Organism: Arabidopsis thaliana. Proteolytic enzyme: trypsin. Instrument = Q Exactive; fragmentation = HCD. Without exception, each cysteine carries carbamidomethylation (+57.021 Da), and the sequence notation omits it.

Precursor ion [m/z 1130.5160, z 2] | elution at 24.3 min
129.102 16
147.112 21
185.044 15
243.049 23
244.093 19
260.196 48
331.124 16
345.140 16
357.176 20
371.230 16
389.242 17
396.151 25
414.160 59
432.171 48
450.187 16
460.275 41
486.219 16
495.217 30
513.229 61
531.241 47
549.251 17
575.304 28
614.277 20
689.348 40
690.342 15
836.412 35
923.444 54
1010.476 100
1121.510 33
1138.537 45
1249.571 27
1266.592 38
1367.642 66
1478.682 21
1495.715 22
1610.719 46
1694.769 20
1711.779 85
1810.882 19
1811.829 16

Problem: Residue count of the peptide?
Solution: It has 21 residues.

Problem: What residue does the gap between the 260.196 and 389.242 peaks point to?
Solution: That is a gap of 129.046, so it matches glutamate (E) (residue mass 129.043).

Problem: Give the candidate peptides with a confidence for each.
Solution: SSSSTVTDQTQQSSFNDAELK
How sure: very strong
Lower-ranked matches: nothing close

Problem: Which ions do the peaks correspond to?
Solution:
147.112	y1
260.196	y2
389.242	y3
460.275	y4
575.304	y5
689.348	y6
836.412	y7
923.444	y8
1010.476	y9
1138.537	y10
1266.592	y11
1367.642	y12
1495.715	y13
1610.719	y14
1711.779	y15
450.187	b5
549.251	b6
129.102	y1-18
371.230	y3-18
1249.571	y11-17
1478.682	y13-17
244.093	b3-18
331.124	b4-18
432.171	b5-18
531.241	b6-18
1121.510	parent-18(2+)
345.140	int. TDQ

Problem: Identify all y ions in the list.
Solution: y1, y2, y3, y4, y5, y6, y7, y8, y9, y10, y11, y12, y13, y14 and y15.

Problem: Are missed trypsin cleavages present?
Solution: Zero.

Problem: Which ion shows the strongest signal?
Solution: At m/z 1010.476: y9, corresponding to the last 9 residues (SSFNDAELK), charge 1+.